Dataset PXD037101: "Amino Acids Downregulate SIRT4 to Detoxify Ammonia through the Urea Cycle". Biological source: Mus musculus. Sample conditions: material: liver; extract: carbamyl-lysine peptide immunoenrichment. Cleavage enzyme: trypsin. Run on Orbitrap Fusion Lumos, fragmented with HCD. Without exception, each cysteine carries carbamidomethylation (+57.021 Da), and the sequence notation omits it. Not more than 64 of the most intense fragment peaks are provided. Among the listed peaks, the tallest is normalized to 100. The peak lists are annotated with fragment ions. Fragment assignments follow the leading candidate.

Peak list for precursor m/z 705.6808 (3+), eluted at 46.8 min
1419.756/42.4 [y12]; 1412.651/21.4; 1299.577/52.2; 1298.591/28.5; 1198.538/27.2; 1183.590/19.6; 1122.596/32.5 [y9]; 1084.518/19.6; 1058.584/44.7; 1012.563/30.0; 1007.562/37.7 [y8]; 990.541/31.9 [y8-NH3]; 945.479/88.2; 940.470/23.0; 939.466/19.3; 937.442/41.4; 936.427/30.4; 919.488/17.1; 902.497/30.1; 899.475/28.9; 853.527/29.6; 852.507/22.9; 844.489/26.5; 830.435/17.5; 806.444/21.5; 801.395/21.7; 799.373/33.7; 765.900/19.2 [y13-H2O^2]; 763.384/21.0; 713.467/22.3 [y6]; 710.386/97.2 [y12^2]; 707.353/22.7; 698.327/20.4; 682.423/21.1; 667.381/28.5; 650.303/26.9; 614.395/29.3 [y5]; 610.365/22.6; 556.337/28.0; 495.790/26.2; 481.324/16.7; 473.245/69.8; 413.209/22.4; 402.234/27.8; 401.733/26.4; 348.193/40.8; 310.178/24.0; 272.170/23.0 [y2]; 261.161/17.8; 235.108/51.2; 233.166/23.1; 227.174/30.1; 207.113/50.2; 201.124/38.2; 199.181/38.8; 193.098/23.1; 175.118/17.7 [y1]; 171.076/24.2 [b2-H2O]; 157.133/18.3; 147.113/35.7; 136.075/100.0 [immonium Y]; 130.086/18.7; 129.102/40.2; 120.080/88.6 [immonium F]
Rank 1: TSACFEPSLDYMVTKIPR
Confidence: very likely, 90%
Runners-up: none found
Formula: C93H147N23O29S2
Theoretical neutral mass: 2114.0176 Da
Error: +1.4 ppm
Matched intensity: 27%
Bond coverage: 7 of 17
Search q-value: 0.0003
Protein match: Carbamoyl-phosphate synthase [ammonia], mitochondrial (Cps1, Q8C196)
Species: Mus musculus